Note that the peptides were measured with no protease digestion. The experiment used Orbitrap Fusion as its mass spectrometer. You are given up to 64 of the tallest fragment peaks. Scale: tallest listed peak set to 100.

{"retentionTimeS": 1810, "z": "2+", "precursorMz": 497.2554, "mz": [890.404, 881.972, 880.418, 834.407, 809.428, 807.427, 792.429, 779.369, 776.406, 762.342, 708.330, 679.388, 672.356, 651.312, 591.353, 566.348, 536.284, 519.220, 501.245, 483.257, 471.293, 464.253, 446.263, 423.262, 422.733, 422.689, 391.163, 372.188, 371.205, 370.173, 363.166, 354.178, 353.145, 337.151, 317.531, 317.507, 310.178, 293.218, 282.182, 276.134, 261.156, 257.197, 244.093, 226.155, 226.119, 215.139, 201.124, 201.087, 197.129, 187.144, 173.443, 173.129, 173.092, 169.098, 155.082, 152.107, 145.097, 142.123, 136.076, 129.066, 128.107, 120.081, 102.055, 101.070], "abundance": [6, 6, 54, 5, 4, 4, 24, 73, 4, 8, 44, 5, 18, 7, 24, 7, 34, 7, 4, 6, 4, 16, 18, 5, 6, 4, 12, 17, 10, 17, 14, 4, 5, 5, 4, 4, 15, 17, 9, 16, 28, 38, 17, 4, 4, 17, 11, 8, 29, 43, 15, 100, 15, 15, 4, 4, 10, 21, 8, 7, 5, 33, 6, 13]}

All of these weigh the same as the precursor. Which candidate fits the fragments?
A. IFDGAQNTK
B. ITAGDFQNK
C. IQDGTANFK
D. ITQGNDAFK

Choice B (ITAGDFQNK).

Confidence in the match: confident
Matched peaks:
779.369,y(7)
880.418,y(8)
708.330,y(6)
187.144,a(2)
536.284,y(4)
120.081,imm F
197.129,b(2)-18
261.156,y(2)
215.139,b(2)
244.093,int. AGD
372.188,y(3)-17
101.070,imm Q
391.163,int. DFQ
371.205,y(3)-18
762.342,y(7)-17
651.312,y(5)